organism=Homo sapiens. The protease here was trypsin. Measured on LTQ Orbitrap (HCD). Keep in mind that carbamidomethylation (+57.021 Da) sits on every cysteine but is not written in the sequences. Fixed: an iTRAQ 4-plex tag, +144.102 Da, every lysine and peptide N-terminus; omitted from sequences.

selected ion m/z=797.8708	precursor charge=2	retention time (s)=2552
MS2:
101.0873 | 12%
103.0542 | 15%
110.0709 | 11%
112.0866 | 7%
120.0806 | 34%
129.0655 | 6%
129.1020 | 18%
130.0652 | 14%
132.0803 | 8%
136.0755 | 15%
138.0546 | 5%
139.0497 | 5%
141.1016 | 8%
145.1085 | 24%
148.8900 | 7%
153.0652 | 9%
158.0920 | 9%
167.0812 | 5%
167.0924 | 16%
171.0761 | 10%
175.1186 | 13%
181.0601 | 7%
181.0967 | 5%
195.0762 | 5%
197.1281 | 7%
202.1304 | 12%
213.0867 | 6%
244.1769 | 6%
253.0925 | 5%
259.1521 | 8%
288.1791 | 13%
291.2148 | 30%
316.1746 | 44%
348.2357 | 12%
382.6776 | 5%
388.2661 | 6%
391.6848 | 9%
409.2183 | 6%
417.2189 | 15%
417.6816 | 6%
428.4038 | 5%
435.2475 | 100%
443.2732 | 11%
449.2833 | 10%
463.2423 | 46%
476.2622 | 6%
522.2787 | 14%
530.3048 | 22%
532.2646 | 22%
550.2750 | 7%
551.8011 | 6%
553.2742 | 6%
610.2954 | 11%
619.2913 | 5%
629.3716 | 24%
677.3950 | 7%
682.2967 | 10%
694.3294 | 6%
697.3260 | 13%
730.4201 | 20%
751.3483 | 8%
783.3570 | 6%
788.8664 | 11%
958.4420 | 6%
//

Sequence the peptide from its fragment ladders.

The neutral mass of the precursor (m/z 797.8708, 2+) is 1593.727 Da.

y ladder, starting at 19.018 for water plus a proton, read from the C-terminus:
y1 175.1186: +156.1008 = R
y3 409.2183: +234.0997 = possibly A + Y, or F + S, or H + P (order not shown)
y5 553.2742: +144.0559 = possibly G + S (order not shown)
y6 610.2954: +57.0212 = G
y7 697.3260: +87.0306 = S
y 958.4420: +261.1160 = possibly F + N (order not shown)
Remainder from the last y ion to MH+: 636.29 = a stretch of undetermined residues

Beginning at a proton (1.007), read the b ions from the N-terminus:
b1 202.1304: +201.1231 = G with the terminal +144.10
b2 259.1521: +57.0217 = G
b3 316.1746: +57.0225 = G
b4 463.2423: +147.0677 = F
b5 550.2750: +87.0327 = S
b7 694.3294: +144.0544 = possibly G + S (order not shown)
b8 751.3483: +57.0189 = G

From b 550.2750, y 958.4420 and the neutral mass: 87.02 = S
From b 694.3294, y 958.4420 and the neutral mass: 57.03 = G
From b 751.3483, y 697.3260 and the neutral mass: 147.07 = F

These singly charged ions give only part of the sequence: GGGFSSGGFSG[144.0559][234.0997]R.

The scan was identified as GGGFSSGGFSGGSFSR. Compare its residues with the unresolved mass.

The gap of 144.0559 is GS, calculated 144.053.
The gap of 234.0997 is FS, calculated 234.100.
Peptide mass: 1593.729 Da (calculated).

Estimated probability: 99%
Peak annotations: 112.0866 -> R-NH3 immonium, 120.0806 -> F immonium, 145.1085 -> intact tag, 158.0920 -> y1-NH3+, 175.1186 -> y1+, 202.1304 -> b1+, 259.1521 -> b2+, 288.1791 -> a3+, 316.1746 -> b3+, 409.2183 -> y3+, 435.2475 -> a4+, 463.2423 -> b4+, 522.2787 -> a5+, 532.2646 -> b5-H2O+, 550.2750 -> b5+, 553.2742 -> y5+, 610.2954 -> y6+, 619.2913 -> b6-H2O+, 694.3294 -> b7+, 697.3260 -> y7+, 751.3483 -> b8+, 788.8664 -> precursor-H2O++, 958.4420 -> y10+